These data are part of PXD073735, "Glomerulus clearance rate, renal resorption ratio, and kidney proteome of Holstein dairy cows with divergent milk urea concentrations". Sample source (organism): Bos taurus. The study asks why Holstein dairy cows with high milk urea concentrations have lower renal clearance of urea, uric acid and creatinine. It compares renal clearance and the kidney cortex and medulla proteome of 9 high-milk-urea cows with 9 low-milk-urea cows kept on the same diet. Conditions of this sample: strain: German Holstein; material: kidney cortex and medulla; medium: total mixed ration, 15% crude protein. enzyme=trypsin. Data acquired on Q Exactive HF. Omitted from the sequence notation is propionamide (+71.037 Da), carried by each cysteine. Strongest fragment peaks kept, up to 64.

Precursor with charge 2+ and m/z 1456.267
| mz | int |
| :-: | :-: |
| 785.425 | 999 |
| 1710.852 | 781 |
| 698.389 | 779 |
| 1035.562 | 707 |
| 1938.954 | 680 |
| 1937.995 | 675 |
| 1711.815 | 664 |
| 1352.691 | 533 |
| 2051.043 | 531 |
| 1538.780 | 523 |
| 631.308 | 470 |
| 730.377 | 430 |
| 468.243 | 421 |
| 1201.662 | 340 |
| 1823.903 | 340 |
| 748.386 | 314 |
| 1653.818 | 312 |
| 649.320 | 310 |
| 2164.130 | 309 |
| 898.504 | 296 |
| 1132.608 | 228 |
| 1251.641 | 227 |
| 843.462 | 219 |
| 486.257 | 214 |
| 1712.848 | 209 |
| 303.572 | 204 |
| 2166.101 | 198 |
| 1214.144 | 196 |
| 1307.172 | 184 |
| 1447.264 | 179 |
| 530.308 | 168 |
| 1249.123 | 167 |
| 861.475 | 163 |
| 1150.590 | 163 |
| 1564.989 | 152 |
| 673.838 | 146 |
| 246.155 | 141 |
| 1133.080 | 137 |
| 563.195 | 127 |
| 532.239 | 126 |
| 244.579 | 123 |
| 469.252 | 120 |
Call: SIVDAYVLLNLGDSVTTDHISPAGNIAR, near certain
Theoretical neutral mass: 2910.5087 Da | Bonds covered: 18 of 27 | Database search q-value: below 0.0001 | Source protein: Cytoplasmic aconitate hydratase (ACO1, Q0VCU1) | Location: 661-688 | Species: Bos taurus | Neutral mass: 2910.519 Da
Labelled peaks: 246.155 = y2, 530.308 = y5, 698.389 = y7, 785.425 = y8, 898.504 = y9, 1035.562 = y10, 1150.590 = y11, 1251.641 = y12, 1352.691 = y13, 1538.780 = y15, 1653.818 = y16, 1710.852 = y17, 1823.903 = y18, 1937.995 = y19, 2051.043 = y20, 2164.130 = y21, 486.257 = b5, 649.320 = b6, 748.386 = b7, 861.475 = b8, 1201.662 = b11, 1132.608 = y11-H2O, 468.243 = b5-H2O, 631.308 = b6-H2O, 730.377 = b7-H2O, 843.462 = b8-H2O, 1447.264 = precursor-H2O^2+